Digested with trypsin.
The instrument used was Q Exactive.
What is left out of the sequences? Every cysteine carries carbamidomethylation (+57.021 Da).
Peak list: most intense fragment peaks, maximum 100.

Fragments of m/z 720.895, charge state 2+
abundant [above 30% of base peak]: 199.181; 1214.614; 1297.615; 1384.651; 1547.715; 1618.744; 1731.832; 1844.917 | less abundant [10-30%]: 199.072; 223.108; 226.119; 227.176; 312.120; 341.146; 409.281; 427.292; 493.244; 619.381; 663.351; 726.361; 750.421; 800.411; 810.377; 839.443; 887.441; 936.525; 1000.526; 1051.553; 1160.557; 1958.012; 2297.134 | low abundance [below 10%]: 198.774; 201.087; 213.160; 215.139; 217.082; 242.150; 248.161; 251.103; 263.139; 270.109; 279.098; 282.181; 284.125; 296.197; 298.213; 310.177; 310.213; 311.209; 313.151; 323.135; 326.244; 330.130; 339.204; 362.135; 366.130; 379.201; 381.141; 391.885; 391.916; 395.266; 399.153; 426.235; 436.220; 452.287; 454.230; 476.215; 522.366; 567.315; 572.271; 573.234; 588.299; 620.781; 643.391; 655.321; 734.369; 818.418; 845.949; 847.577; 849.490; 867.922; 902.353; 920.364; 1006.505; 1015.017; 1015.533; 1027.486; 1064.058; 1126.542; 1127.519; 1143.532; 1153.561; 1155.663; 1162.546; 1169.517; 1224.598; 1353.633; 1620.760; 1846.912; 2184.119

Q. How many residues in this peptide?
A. 12 residues in total.

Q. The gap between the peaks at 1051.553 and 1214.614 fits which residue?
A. Spacing 163.061 -> tyrosine (Y), residue mass 163.063.

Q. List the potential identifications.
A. LIYDSVMPVLYK
Confidence: near certain, 99%

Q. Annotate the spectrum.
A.
- y10, 1214.614
- a2, 199.181
- y5, 619.381
- b2, 227.176
- b9-H2O, 1000.526
- y8, 936.525
- y6, 750.421
- y9, 1051.553
- y7, 849.490
- y2, 310.177

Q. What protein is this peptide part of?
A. RNA polymerase sigma factor (FUT82_03960, A0A0B7GUT9, Treponema phagedenis), residues 18 to 29.